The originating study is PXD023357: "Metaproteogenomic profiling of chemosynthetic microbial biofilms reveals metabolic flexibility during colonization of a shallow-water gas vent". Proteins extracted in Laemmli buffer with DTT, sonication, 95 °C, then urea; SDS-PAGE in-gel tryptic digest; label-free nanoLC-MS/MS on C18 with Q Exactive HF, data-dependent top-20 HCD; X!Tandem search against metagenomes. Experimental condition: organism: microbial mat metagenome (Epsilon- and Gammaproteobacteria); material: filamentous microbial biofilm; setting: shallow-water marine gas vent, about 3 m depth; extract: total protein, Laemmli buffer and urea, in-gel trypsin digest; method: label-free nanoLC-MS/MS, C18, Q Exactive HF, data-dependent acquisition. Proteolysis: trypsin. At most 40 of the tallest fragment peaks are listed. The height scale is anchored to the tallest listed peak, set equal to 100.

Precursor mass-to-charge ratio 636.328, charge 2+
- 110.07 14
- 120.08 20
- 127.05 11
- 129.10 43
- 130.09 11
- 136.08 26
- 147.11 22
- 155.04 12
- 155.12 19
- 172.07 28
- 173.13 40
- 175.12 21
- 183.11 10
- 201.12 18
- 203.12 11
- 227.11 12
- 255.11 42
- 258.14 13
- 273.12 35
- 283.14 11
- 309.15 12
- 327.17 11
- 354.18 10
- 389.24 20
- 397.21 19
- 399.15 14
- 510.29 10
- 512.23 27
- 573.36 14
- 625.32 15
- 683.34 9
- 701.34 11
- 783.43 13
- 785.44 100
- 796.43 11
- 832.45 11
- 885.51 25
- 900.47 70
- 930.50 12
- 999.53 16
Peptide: GNTVDPDALIEK, 80% or GNTVDPDAIIEK, 20%
The sequence fits with Ile and with Leu.
Precursor neutral mass: 1270.641 Da
Explained peaks under the best match: 785.44 (y7), 900.47 (y8), 129.10 (y1-H2O), 255.11 (b3-H2O), 173.13 (internal TV-CO), 273.12 (b3), 172.07 (b2), 147.11 (y1), 389.24 (y3), 397.21 (internal PDAL), 201.12 (internal TV), 999.53 (y9), 399.15 (internal DPDA), 573.36 (y5), 258.14 (y2-H2O), 155.04 (b2-NH3), 130.09 (y1-NH3), 354.18 (b4-H2O), 183.11 (internal TV-H2O), 510.29 (internal PDALI)